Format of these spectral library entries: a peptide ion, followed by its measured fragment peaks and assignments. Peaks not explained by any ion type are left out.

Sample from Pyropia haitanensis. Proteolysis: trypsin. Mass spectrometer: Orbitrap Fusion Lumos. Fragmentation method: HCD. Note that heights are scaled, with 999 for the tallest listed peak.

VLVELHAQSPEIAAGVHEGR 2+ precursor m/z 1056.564
185.165	130	a2
209.103	93	int HA
213.159	254	b2
232.141	103	y2
251.150	65	int LH
312.230	142	b3
322.189	56	int LHA
337.163	61	int HAQ
342.203	143	int LVE
413.275	69	a4
441.273	255	b4
455.287	88	int LVEL
498.244	173	y4
554.359	98	b5
654.338	111	y6
691.416	319	b6
725.371	130	y7
762.455	282	b7
779.894	190	y15(2+)
796.407	204	y8
836.436	71	y16(2+)
890.517	173	b8
909.495	139	y9
959.540	55	b9-H2O
977.558	135	b9
1048.067	72	precursor-NH3(2+)
1048.565	117	precursor-NH3(2+) isotope
1118.560	70	y11-NH3
1135.594	850	y11
1222.624	668	y12
1332.680	90	y13-H2O
1333.669	261	y13-NH3
1350.687	644	y13
1421.723	999	y14
1541.771	63	y15-NH3
1558.781	539	y15
1614.889	56	b16
Certainty: almost certain, 99%

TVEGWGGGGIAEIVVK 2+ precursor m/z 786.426
147.113	112	y1
159.091	358	W immonium
173.128	999	a2
201.086	80	int AE
201.123	560	b2
246.180	156	y2
345.248	110	y3
387.188	92	b4
458.333	143	y4
555.254	88	b5-H2O
587.368	83	y5
658.415	240	y6
828.533	103	y8
885.538	72	y9
896.437	65	b10-H2O
942.560	327	y10
999.584	918	y11
1185.645	118	y12
1242.671	275	y13
1243.679	278	y13 isotope
1371.735	149	y14
1372.730	157	y14 isotope
Certainty: almost certain, 99%